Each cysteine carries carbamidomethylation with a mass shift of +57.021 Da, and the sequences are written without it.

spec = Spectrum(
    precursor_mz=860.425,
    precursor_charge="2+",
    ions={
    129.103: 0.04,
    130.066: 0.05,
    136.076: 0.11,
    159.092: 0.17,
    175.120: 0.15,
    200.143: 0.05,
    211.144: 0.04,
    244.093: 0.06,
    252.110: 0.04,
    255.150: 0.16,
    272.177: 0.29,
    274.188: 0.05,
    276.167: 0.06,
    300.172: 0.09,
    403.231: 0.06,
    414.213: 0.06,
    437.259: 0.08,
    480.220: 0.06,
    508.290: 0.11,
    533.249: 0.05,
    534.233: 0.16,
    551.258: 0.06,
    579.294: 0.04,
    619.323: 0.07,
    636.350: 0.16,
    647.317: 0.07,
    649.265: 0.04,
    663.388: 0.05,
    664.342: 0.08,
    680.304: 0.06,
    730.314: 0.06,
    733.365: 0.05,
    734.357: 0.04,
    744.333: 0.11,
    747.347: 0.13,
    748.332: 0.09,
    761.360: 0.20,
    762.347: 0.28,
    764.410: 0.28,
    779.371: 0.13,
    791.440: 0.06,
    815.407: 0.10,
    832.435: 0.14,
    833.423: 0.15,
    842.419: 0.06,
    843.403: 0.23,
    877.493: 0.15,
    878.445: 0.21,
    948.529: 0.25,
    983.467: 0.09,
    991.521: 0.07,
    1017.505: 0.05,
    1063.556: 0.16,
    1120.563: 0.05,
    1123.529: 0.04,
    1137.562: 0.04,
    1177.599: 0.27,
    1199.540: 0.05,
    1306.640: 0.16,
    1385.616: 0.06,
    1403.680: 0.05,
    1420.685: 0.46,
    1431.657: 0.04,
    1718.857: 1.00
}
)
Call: WLNENDALQQAYVR
Probability correct: 0.99
PTMs: none
Chemical formula: C76H114N22O24
Monoisotopic mass: 1718.8376 Da
Bond coverage: 11 of 13
Observed mass: 1718.835 Da
Order taken from the database: W1-L2, A11-Y12
Peak assignments: 175.120 = y1, 274.188 = y2, 508.290 = y4, 636.350 = y5, 764.410 = y6, 877.493 = y7, 948.529 = y8, 1063.556 = y9, 1177.599 = y10, 1306.640 = y11, 1420.685 = y12, 300.172 = b2, 414.213 = b3, 619.323 = y5-NH3, 272.177 = a2, 136.076 = imm. Y, 159.092 = imm. W

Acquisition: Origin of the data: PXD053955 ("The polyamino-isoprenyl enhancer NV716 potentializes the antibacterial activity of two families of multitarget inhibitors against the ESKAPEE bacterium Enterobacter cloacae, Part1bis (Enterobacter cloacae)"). Species sampled: Enterobacter cloacae. Experimental condition: strain: ATCC 23355; material: cell lysate; extract: streptavidin enrichment of click-labelled proteins. Digested with trypsin. These spectra were measured on Q Exactive Plus. These are deconvoluted peaks, so an ion of higher charge, the precursor included, can appear at its 1+ m/z.